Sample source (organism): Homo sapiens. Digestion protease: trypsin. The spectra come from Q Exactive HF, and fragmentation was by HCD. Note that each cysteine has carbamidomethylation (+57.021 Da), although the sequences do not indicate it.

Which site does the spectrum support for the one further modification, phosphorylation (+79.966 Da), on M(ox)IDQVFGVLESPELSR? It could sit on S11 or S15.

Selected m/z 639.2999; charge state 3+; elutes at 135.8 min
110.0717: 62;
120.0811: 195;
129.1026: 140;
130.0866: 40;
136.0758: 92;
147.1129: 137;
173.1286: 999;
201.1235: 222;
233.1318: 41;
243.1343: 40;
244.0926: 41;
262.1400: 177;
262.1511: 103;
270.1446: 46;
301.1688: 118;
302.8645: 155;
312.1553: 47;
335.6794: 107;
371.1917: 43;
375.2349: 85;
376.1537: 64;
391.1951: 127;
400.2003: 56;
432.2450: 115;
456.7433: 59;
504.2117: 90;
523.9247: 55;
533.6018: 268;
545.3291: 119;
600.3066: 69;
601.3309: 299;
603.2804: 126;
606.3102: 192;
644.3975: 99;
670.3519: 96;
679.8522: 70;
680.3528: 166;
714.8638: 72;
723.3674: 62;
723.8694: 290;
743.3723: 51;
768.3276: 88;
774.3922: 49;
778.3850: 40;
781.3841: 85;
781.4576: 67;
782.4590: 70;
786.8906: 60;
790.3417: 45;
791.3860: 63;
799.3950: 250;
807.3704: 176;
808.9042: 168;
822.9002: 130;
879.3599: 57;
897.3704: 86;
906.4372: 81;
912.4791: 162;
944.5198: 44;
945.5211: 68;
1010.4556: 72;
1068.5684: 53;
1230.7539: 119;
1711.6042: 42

Compatible with y2+ at 262.1511, y5++ at 301.1688 and y5+ at 601.3309: S11. Not compatible: S15. The site turns out to be S11: M(ox)IDQVFGVLES(ph)PELSR.

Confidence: high
Peak labels:
  601.33 y5+
  799.40 y7-H3PO4+
  120.08 imm F
  807.37 b7+
  912.48 y8-H3PO4+
  603.28 b5+
  301.17 y5++
  335.68 y6-H3PO4++
  262.15 y2+
  670.35 y6-H3PO4+
  504.21 b4+
  768.33 y6+
  897.37 y7+
  375.23 y3+
  906.44 b8+
  1010.46 y8+
  376.15 b3+
  456.74 y8-H3PO4++
  879.36 y7-H2O+
  400.20 y7-H3PO4++
  1068.57 y10-H3PO4+
  743.37 b7-CH4SO+
  312.16 b3-CH4SO+
  790.34 b7-NH3+
  233.13 a2+